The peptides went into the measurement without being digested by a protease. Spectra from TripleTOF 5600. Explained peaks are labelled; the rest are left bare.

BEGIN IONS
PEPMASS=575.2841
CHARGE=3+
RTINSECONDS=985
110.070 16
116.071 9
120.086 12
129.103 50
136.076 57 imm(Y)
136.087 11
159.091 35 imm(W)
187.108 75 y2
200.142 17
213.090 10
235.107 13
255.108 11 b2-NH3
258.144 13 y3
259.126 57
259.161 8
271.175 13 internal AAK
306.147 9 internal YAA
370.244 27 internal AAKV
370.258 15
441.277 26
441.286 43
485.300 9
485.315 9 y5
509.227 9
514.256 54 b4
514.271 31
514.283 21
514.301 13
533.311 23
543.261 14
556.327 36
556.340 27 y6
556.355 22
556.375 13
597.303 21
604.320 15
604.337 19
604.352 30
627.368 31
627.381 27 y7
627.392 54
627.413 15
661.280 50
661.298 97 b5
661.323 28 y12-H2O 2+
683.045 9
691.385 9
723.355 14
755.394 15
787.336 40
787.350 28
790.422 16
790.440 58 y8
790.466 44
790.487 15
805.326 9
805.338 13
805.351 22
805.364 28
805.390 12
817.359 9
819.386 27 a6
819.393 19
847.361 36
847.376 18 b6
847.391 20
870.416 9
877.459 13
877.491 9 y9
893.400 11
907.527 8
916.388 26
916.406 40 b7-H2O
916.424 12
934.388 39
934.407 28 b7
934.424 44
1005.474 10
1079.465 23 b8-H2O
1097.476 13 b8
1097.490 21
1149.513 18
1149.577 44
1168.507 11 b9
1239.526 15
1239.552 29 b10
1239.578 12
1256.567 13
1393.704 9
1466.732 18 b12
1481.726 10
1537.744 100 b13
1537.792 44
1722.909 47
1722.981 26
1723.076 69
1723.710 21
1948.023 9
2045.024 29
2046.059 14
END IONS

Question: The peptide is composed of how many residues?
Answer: Its length is 15 residues.

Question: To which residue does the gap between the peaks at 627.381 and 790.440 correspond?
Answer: Measured gap 163.059 versus residue mass 163.063: a match to tyrosine (Y).

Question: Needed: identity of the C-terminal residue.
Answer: A = alanine.

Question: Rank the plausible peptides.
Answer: DRIEM[Oxidation]WSYAAKVAPA
Est. probability: 99%
Close rivals: none found